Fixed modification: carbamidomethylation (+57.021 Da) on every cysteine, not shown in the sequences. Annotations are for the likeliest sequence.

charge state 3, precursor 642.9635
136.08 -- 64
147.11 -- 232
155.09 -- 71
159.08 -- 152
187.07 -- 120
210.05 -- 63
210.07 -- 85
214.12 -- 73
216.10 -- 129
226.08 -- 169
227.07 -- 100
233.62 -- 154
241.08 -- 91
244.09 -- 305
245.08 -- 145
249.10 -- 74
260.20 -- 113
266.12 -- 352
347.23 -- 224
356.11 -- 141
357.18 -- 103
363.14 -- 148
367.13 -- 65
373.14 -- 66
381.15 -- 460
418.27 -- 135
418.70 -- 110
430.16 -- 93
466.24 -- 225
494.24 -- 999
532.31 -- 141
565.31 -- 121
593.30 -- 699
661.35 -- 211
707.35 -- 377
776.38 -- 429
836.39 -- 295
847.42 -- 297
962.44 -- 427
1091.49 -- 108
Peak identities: {"147.11": "y1", "260.20": "y2", "347.23": "y3", "418.27": "y4", "532.31": "y5", "661.35": "y6", "776.38": "y7", "847.42": "y8", "962.44": "y9", "1091.49": "y10", "266.12": "b2", "381.15": "b3", "494.24": "b4", "593.30": "b5", "707.35": "b6", "836.39": "b7", "418.70": "b7^2+", "249.10": "b2-NH3", "363.14": "b3-H2O", "466.24": "a4", "565.31": "a5", "159.08": "int(AS)", "187.07": "int(DA)", "214.12": "int(VN)", "216.10": "int(QD-CO)", "227.07": "int(ED-H2O)", "244.09": "int(QD)", "245.08": "int(ED)", "357.18": "int(QDI)", "373.14": "int(NEE)", "430.16": "int(ADEN)"}
Sequence: HQDIVNEEDADENASIK
Est. probability: 0.99
Modified residues: none; Explained intensity: 89%; Cleavages seen: 15 of 16; Source protein: Aminopeptidase-like protein AC3.5 (AC3.5, Q17405); Protein positions: 131-147; Organism: Caenorhabditis elegans; Measured neutral mass: 1925.869 Da; Residues whose order the peaks leave open: H1-Q2

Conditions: The study's record names Caenorhabditis elegans and Homo sapiens. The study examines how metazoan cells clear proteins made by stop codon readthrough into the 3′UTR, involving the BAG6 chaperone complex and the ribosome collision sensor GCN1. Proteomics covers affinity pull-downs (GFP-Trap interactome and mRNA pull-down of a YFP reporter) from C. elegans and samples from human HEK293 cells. Proteolysis was carried out with trypsin. Run on Q Exactive HF, fragmented with HCD.